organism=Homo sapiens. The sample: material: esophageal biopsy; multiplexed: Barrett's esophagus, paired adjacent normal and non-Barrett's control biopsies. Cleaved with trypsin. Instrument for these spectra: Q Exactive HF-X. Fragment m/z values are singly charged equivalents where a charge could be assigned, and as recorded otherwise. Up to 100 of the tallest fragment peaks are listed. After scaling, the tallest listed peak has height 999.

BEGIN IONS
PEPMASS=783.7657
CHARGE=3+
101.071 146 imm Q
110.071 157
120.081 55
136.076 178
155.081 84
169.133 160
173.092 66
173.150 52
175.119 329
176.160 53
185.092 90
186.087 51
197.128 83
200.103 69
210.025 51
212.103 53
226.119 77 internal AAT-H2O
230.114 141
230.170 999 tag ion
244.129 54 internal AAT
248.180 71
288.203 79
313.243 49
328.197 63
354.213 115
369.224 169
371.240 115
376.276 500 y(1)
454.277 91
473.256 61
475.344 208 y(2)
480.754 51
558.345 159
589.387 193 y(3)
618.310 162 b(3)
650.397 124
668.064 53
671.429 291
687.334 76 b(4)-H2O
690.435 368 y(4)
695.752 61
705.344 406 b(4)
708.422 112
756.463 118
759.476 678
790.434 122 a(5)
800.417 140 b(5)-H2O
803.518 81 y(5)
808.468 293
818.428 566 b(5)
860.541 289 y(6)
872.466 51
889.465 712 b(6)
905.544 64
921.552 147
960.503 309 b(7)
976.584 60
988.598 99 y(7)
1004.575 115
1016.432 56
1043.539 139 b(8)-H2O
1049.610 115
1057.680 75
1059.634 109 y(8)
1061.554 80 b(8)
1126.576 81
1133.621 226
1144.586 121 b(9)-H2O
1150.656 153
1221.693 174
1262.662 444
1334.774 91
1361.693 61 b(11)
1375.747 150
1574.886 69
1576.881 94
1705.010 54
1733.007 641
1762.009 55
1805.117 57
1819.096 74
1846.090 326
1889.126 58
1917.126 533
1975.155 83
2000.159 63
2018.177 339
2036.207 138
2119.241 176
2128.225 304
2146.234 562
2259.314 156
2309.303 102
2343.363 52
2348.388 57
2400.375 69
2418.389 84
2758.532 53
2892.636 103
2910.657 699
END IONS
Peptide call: [TMT6plex]-C[Carbamidomethyl]LDSIAATTQAQGLTNVK[TMT6plex]
Confidence in the match: 0.99
Runners-up: none close
PTMs: a TMT 6/10/11-plex tag on the N-terminus, carbamidomethylation on C1 and a TMT 6/10/11-plex tag on K18
Molecular formula: C94[13C]8H175N25[15N]2O33S
Theoretical neutral mass: 2348.2775 Da
Matched intensity: 34%
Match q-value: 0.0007
Protein: Methyltransferase-like 26 (METTL26, Q96S19)
Taxon: Homo sapiens